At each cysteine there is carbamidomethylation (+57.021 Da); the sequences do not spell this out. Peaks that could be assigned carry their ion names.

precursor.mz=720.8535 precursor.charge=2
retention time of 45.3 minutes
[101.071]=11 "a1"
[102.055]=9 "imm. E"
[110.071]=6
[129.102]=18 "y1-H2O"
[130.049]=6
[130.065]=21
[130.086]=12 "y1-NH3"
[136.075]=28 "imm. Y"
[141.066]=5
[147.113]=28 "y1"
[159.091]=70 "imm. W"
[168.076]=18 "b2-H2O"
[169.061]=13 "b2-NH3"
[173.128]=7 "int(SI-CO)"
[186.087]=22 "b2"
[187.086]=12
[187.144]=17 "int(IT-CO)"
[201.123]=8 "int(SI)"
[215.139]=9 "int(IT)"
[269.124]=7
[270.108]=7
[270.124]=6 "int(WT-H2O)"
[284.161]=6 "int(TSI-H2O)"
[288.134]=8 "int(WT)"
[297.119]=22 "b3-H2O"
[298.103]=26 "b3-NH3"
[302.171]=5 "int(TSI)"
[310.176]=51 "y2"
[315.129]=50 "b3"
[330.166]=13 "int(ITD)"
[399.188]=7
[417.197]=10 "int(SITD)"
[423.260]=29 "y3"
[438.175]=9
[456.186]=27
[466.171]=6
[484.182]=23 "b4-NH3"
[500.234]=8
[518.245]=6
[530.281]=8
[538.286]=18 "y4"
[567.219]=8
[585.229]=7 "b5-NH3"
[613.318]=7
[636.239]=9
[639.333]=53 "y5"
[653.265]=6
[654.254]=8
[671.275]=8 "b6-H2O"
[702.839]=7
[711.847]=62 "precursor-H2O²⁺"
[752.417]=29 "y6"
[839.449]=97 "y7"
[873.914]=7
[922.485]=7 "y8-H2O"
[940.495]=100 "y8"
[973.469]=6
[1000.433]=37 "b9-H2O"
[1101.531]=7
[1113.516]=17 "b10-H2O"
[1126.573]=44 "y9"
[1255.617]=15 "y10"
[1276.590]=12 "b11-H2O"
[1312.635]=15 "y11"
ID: QGEWTSITDLYK - firm
Chemical formula: C65H97N15O22 | Precursor error: -0.6 ppm | Cleavages seen: 11 of 11 | Stretches of unproven order: none

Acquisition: Sample organism: Prevotella intermedia ATCC 25611 = DSM 20706. Conditions of this sample: strain: ATCC 25611. Digestion enzyme: trypsin. The instrument in this experiment was Orbitrap Fusion Lumos.